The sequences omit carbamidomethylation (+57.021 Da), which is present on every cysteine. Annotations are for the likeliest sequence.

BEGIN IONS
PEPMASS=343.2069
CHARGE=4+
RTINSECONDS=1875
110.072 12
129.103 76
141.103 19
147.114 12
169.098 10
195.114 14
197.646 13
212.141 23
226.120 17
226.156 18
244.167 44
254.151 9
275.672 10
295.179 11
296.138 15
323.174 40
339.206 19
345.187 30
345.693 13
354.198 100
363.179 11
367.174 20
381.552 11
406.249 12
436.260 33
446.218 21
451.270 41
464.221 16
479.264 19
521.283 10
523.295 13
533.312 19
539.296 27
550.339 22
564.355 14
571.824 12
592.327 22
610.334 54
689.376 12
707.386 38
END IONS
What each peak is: 147.114 -> y(1) | 244.167 -> y(2) | 539.296 -> y(5) | 610.334 -> y(6) | 707.386 -> y(7) | 354.198 -> y(7)++ | 523.295 -> y(10)++ | 571.824 -> y(11)++ | 381.552 -> y(11)+++ | 550.339 -> b(5) | 275.672 -> b(5)++ | 129.103 -> y(1)-H2O | 226.156 -> y(2)-H2O | 521.283 -> y(5)-H2O | 592.327 -> y(6)-H2O | 689.376 -> y(7)-H2O | 533.312 -> b(5)-NH3 | 436.260 -> b(9)-NH3++ | 141.103 -> int PA-CO | 169.098 -> int PA | 195.114 -> int PP | 226.120 -> int PQ | 296.138 -> int GHT | 323.174 -> int PPQ | 339.206 -> int PQL | 363.179 -> int PAGH | 367.174 -> int AGHT | 451.270 -> int KPPQ | 110.072 -> imm. H
Ranking:
  VKPPQLPAGHTPK	almost certain
Molecular formula: C63H104N18O16 | Theoretical neutral mass: 1368.7878 Da | Explained intensity: 81% | Source protein: Epoxide hydrolase 1 (EPHX1, P07099) | Residues: 130-142 | Neutral mass: 1368.798 Da | Order not fixed by the main ion series: V1-K2, P4-Q5, G9-T11

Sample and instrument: The specimen is from Homo sapiens. Peptide fragmentation: HCD.